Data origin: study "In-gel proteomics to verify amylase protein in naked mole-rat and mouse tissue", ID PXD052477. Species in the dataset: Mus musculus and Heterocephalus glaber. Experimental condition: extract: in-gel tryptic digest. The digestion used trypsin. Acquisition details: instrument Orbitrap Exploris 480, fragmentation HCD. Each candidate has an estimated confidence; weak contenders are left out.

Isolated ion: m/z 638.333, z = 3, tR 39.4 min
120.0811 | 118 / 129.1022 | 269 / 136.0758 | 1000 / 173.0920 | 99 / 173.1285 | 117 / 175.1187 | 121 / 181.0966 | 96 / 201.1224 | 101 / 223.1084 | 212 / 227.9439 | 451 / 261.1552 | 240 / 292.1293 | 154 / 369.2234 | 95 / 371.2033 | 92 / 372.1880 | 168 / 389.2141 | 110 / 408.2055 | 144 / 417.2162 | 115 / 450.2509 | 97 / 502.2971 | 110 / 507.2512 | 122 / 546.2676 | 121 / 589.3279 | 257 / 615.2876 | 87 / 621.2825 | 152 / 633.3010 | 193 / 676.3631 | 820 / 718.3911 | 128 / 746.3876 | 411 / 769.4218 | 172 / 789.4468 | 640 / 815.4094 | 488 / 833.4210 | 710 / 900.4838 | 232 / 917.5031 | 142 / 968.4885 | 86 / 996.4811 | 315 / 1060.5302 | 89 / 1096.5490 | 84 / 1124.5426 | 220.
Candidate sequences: {"M[Oxidation]RIESLSYQLSSLQNK": 0.99}
Modifications: oxidation on M1 | Intensity explained: 83% | Bond coverage: 11 of 15 | Precursor neutral mass: 1911.977 Da | Residues whose order the peaks leave open: M1-E4, N15-K16
Explained peaks:
- imm. Y, 136.08
- y6, 676.36
- b7, 833.42
- y7, 789.45
- b7-H2O, 815.41
- b6, 746.39
- b8, 996.48
- y1-H2O, 129.10
- y5, 589.33
- y2, 261.16
- y8-NH3, 900.48
- b9, 1124.54
- b5, 633.30
- b7-CH4SO, 769.42
- y3-NH3, 372.19
- internal YQ, 292.13
- b7-H2O 2+, 408.21
- y8, 917.50
- a6, 718.39
- b4, 546.27
- internal SL-CO, 173.13
- b7 2+, 417.22
- y3, 389.21
- y4, 502.30
- internal SL, 201.12
- y8-H2O 2+, 450.25
- y3-H2O, 371.20
- b5-H2O, 615.29
- a8, 968.49
- a9, 1096.55